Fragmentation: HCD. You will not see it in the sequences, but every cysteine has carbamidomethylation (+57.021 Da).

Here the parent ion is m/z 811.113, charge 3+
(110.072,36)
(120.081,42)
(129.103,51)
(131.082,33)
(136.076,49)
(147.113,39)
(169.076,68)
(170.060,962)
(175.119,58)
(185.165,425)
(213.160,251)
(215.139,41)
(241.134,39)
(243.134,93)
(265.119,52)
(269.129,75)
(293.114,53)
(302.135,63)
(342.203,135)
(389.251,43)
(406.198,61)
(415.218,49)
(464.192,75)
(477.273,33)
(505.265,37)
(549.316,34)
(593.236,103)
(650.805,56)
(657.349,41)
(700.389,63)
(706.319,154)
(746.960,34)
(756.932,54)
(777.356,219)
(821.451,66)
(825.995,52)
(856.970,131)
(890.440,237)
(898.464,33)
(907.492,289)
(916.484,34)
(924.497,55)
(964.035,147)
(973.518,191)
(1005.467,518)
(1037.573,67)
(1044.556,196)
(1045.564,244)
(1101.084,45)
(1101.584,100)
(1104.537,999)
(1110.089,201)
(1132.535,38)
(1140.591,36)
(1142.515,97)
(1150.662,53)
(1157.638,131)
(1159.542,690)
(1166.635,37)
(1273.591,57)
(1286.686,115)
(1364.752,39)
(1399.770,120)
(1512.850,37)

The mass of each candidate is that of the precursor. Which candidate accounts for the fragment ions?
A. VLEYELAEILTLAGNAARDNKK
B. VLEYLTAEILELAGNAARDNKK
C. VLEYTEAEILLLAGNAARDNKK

Answer: B
Matching b and y ions: 13 for A, 20 for B and 13 for C.

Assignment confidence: almost certain, 99%
Fragment assignments:
* 185.165 = a2
* 907.492 = y17(2+)
* 213.160 = b2
* 1045.564 = y19(2+)
* 1110.089 = y20(2+)
* 1044.556 = y10
* 973.518 = y9
* 964.035 = y18(2+)
* 342.203 = b3
* 1157.638 = y11
* 856.970 = y16(2+)
* 1399.770 = y13
* 1286.686 = y12
* 1101.584 = y20-17(2+)
* 821.451 = y15(2+)
* 700.389 = y13(2+)
* 302.135 = int(TAE)
* 406.198 = int(LEY)
* 756.932 = y14(2+)
* 129.103 = y1-18
* 136.076 = Imm-Y
* 415.218 = int(LTAE)
* 1101.084 = y20-18(2+)
* 389.251 = y3
* 147.113 = y1
* 1512.850 = y14
* 1166.635 = y21(2+)
* 505.265 = b4
* 477.273 = a4